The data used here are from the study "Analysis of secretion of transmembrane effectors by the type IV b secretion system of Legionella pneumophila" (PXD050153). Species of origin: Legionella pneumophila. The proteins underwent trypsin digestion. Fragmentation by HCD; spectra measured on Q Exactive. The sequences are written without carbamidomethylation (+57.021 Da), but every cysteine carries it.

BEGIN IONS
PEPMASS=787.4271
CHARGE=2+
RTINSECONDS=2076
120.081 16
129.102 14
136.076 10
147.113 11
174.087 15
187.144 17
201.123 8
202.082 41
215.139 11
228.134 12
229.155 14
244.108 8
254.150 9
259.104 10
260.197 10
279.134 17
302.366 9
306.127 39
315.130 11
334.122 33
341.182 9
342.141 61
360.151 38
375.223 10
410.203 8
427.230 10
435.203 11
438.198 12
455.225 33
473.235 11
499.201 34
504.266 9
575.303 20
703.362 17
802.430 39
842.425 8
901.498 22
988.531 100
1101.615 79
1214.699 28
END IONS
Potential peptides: {"NSGTIISVVQAEDLK": 0.99}
Formula: C67H116N18O25
Calculated monoisotopic mass: 1572.8359 Da
Bonds covered: 13 of 14
Termini: one end was not made by the enzyme
Residues the ladder does not order: N1-S2
Peak annotations:
* 129.102 = y1-H2O
* 147.113 = y1
* 174.087 = a2
* 187.144 = int(TI-CO)
* 201.123 = int(IS)
* 202.082 = b2
* 215.139 = int(TI)
* 228.134 = int(VQ)
* 259.104 = b3
* 260.197 = y2
* 342.141 = b4-H2O
* 360.151 = b4
* 375.223 = y3
* 455.225 = b5-H2O
* 473.235 = b5
* 504.266 = y4
* 575.303 = y5
* 703.362 = y6
* 802.430 = y7
* 901.498 = y8
* 988.531 = y9
* 1101.615 = y10
* 1214.699 = y11